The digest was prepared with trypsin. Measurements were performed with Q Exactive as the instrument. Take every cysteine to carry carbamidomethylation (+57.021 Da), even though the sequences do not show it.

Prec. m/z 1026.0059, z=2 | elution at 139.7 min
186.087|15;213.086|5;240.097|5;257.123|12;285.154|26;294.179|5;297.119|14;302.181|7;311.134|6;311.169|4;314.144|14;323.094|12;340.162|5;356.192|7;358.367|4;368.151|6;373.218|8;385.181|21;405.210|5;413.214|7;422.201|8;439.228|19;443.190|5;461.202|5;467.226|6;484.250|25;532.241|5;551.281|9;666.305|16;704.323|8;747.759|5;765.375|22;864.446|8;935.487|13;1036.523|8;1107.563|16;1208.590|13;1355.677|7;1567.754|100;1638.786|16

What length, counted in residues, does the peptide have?
19 residues long.

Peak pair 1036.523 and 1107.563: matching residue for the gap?
Observed 71.040, residue mass 71.037, matched to alanine (A).

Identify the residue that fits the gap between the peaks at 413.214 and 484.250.
The spacing of 71.036 matches alanine (A), whose residue mass is 71.037.

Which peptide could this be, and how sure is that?
  VGQQAPDFTATAVVDQEFK [0.99]

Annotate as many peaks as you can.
{"internal GQ": 186.087, "internal PD": 213.086, "internal QQ": 257.123, "b3+": 285.154, "y2+": 294.179, "internal GQQ": 314.144, "internal GQQA": 385.181, "y3-H2O+": 405.210, "b4+": 413.214, "internal PDFT": 461.202, "b5-NH3+": 467.226, "b5+": 484.250, "internal PDFTA": 532.241, "y4+": 551.281, "y5+": 666.305, "y6+": 765.375, "y7+": 864.446, "y8+": 935.487, "y9+": 1036.523, "y10+": 1107.563, "y12+": 1355.677, "y14+": 1567.754, "y15+": 1638.786}

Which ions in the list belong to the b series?
b3, b4 and b5.

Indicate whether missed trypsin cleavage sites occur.
The peptide contains none.

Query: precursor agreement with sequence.
Calculation gives m/z 1026.0076, hence an error of -1.7 ppm.